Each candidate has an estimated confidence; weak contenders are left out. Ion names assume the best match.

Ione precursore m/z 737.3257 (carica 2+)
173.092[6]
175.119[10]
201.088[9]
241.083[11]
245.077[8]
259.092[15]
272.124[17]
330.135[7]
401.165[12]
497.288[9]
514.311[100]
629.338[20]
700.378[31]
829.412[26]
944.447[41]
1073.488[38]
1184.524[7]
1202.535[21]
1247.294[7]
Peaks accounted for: 173.092 -> internal-AE-CO, 175.119 -> y1, 201.088 -> internal-AE, 241.083 -> internal-EE-H2O, 245.077 -> internal-ED, 259.092 -> internal-EE, 272.124 -> b3, 401.165 -> b4, 497.288 -> y3-NH3, 514.311 -> y3, 629.338 -> y4, 700.378 -> y5, 829.412 -> y6, 944.447 -> y7, 1073.488 -> y8, 1184.524 -> y9-H2O, 1202.535 -> y9
Best hit: AAEEEDEADPK[GG]R (very strong, 99%)
Modified residues: a diglycine remnant of ubiquitin on K11; Monoisotopic mass: 1472.6379 Da; Error: -0.7 ppm; Matched intensity: 97%; Backbone bonds with an ion: 8 of 11; Observed mass: 1472.637 Da; Residues the ladder does not order: A1-E3, P10-K11

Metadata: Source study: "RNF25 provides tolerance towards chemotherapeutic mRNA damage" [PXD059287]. The sample derives from Homo sapiens. The sample: strain: HAP1; material: cells; dose: 5 µM; time: 4 hours; extract: diGly (ubiquitin remnant) peptide enrichment. Digestion protease: trypsin. Measured on Q Exactive Plus (HCD).